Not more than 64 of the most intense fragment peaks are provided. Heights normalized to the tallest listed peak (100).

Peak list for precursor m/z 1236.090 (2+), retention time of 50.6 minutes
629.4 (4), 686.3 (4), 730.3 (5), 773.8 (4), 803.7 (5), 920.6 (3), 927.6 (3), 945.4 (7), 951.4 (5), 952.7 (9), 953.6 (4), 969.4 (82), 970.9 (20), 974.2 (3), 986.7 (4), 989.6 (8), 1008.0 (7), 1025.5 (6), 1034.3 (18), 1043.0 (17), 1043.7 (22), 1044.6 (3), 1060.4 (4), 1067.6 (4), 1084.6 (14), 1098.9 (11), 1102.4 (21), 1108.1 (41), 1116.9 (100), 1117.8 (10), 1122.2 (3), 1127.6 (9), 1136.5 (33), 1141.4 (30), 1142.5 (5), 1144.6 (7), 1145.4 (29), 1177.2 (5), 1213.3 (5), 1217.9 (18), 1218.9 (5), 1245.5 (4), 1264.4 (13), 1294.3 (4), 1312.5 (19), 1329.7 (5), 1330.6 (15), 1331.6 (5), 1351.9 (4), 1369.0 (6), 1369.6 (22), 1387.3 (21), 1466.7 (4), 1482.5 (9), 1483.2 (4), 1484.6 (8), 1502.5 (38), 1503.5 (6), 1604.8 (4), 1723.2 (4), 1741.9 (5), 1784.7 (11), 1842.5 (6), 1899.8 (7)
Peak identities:
mz,ion
1116.9,b22²⁺
969.4,y9
1108.1,b22-H2O²⁺
1502.5,b15
1136.5,b23-H2O²⁺
1141.4,y11
1145.4,b23²⁺
1369.6,y13 or b14-H2O
1043.7,b21²⁺
1102.4,b11
1312.5,b13-H2O
1330.6,b13
1084.6,b11-H2O or y10
1784.7,b18
1482.5,y14
989.6,b10
1484.6,b15-H2O
1899.8,b19
1503.5,b15 isotope
951.4,y9-H2O
1331.6,b13 isotope
1741.9,y17
730.3,b7
1142.5,y11 isotope
629.4,b6
Best match: DVETALTSTALDLGDPGKDDAFGY
Est. probability: 90%
Modifications: none
Intensity explained: 66%
Bonds covered: 11 of 23
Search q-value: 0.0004

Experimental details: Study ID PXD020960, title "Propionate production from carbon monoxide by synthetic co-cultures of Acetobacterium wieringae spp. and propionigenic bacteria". The study covers Acetobacterium wieringae and Anaerotignum neopropionicum DSM 3847. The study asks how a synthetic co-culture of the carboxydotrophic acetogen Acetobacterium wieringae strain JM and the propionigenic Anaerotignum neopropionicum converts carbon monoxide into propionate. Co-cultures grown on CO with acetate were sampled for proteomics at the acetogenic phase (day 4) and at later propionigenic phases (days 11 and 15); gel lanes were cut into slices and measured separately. Sample details: strain: Acetobacterium wieringae strain JM + Anaerotignum neopropionicum DSM 3847; material: cell pellet; treatment: carbon monoxide with 20 mM acetate; medium: basal medium with 1 mM formate, 0.1 g/L yeast extract, 20 mM acetate, CO/N2/CO2 (50:30:20) headspace; time: day 15; extract: SDS lysate, in-gel trypsin digest; fraction: gel slice 3. For digestion, trypsin was used. Tandem mass spectra were obtained on LTQ Orbitrap by means of CID fragmentation. The fragment scans are low resolution (about ±0.5 m/z).